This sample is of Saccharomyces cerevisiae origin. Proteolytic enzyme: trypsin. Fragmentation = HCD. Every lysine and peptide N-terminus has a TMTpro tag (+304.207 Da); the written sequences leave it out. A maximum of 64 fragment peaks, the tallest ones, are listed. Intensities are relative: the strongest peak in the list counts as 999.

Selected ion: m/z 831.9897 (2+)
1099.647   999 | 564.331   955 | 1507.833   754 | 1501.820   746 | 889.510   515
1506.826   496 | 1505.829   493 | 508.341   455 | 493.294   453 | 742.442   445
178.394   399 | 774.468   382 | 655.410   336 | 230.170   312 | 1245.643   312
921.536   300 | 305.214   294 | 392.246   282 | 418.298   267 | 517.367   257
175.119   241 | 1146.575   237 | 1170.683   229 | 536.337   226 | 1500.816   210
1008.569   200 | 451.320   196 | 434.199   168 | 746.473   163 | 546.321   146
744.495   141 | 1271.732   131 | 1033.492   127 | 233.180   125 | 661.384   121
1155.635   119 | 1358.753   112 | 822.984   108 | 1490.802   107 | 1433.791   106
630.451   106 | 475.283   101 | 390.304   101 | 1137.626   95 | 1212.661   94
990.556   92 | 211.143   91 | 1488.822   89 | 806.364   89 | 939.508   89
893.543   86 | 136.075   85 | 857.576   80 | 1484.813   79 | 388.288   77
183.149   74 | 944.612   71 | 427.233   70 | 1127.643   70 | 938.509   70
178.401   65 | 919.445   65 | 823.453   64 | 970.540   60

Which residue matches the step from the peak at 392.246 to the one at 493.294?
The gap comes to 101.048. The residue that fits is threonine (T), residue mass 101.048.

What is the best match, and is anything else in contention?
* STAPIFSFGK [99%]

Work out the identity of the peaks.
183.149 (int PI-CO); 211.143 (int PI); 305.214 (tag ion); 392.246 (b1+); 451.320 (y1+); 475.283 (b2-H2O+); 493.294 (b2+); 508.341 (y2+); 536.337 (a3+); 546.321 (b3-H2O+); 564.331 (b3+); 655.410 (y3+); 661.384 (b4+); 742.442 (y4+); 746.473 (a5+); 774.468 (b5+); 822.984 (precursor-H2O++); 889.510 (y5+); 893.543 (a6+); 921.536 (b6+); 990.556 (b7-H2O+); 1008.569 (b7+); 1099.647 (y7+); 1127.643 (a8+); 1137.626 (b8-H2O+); 1155.635 (b8+); 1170.683 (y8+); 1212.661 (b9+); 1271.732 (y9+)

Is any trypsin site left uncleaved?
None were missed.